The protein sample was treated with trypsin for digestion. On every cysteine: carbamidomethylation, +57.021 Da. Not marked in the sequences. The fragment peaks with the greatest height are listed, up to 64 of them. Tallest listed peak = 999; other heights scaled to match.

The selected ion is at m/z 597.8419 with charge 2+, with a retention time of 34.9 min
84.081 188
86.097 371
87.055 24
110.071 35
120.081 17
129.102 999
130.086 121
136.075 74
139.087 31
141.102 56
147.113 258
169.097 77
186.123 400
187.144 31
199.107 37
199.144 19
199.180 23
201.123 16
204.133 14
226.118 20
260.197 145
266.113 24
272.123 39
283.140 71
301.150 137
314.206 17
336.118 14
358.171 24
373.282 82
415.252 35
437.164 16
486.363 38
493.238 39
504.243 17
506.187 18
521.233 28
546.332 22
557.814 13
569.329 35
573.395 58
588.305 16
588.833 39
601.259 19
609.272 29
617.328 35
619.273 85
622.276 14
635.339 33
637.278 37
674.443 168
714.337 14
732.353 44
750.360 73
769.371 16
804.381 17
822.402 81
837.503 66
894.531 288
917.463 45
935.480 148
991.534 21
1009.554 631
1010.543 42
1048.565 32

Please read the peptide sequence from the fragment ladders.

With a charge of 2+, the precursor at m/z 597.8419 amounts to 1193.669 Da as a neutral molecule.

y ladder from the C-terminus, baseline water + proton = 19.018:
y1 147.113: +128.095 = K
y2 260.197: +113.084 = L/I
y3 373.282: +113.085 = L/I
y4 486.363: +113.081 = L/I
y5 573.395: +87.032 = S
y6 674.443: +101.048 = T
y7 837.503: +163.060 = Y
y8 894.531: +57.028 = G
y9 1009.554: +115.023 = D
Taking the last y ion from MH+ leaves 185.12 = maybe G + K; order not shown

b series from the N-terminal end, starting value H+ (1.007):
b2 186.123: +185.116 = maybe G + K; order not shown
b3 301.150: +115.027 = D
b4 358.171: +57.021 = G
b5 521.233: +163.062 = Y
b6 622.276: +101.043 = T
b8 822.402: +200.126 = maybe L/I + S, or T + V; order not shown
b9 935.480: +113.078 = L/I
b10 1048.565: +113.085 = L/I
Gap between the last b ion and the whole peptide (MH+, less water): 128.10 = K

Reading, N- to C-terminus: {185.116}DGYTSLLLK (unresolved stretches are given as masses). I and L are not distinguished.

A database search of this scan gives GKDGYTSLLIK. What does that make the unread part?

185.116 = GK (calculated 185.116)
Whole peptide: calculated 1193.666 Da, measured 1193.669.

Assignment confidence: confident, 99%
Matched peaks: y1 147.11 | y2 260.20 | y3 373.28 | y4 486.36 | y5 573.40 | y6 674.44 | y7 837.50 | y8 894.53 | y9 1009.55 | y10++ 569.33 | b2 186.12 | b3 301.15 | b4 358.17 | b5 521.23 | b6 622.28 | b8 822.40 | b9 935.48 | b10 1048.57 | y1-H2O 129.10 | y1-NH3 130.09 | b2-NH3 169.10 | b3-H2O 283.14 | b8-H2O 804.38 | b9-H2O 917.46 | a5 493.24 | p-H2O++ 588.83 | int(SL) 201.12 | int(SLL) 314.21 | int(DGY) 336.12 | int(TSLL) 415.25 | int(DGYT) 437.16 | imm(K-NH3) 84.08 | imm(L/I) 86.10 | imm(Y) 136.08